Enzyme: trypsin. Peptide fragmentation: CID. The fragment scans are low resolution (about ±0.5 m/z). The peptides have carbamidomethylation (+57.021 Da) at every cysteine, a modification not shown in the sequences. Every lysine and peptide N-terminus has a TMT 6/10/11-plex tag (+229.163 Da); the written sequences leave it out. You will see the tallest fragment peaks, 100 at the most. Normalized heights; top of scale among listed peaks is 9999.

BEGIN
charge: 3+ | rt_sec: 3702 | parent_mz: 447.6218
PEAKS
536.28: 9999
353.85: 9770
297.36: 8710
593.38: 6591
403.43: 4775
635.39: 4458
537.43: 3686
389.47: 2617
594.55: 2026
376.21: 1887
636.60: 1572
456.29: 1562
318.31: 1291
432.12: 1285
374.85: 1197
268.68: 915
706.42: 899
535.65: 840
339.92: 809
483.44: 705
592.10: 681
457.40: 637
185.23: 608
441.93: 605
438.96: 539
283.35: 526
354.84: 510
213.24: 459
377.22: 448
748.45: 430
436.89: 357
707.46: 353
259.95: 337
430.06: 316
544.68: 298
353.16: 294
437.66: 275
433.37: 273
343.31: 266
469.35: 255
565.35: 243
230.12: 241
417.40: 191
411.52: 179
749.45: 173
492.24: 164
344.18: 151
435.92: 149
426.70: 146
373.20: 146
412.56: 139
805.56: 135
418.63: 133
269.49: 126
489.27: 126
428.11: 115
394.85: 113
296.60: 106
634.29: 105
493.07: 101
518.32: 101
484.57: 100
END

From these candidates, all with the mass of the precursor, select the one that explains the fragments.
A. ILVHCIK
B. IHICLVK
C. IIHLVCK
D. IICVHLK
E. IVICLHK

(C)
Matched b and y ions stand at 6 for A, 9 for B, 16 for C, 6 for D and 4 for E.

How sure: 99%
Peak labels: 268.68 is y2++, 297.36 is b3++, 318.31 is y3++, 343.31 is b1, 353.85 is b4++, 374.85 is y4++, 376.21 is y1, 377.22 is y1 M+1, 403.43 is b5++, 456.29 is b2, 457.40 is b2 M+1, 483.44 is b6++, 536.28 is y2, 537.43 is y2 M+1, 565.35 is a3, 593.38 is b3, 594.55 is b3 M+1, 635.39 is y3, 706.42 is b4, 707.46 is b4 M+1, 748.45 is y4, 749.45 is y4 M+1, 805.56 is b5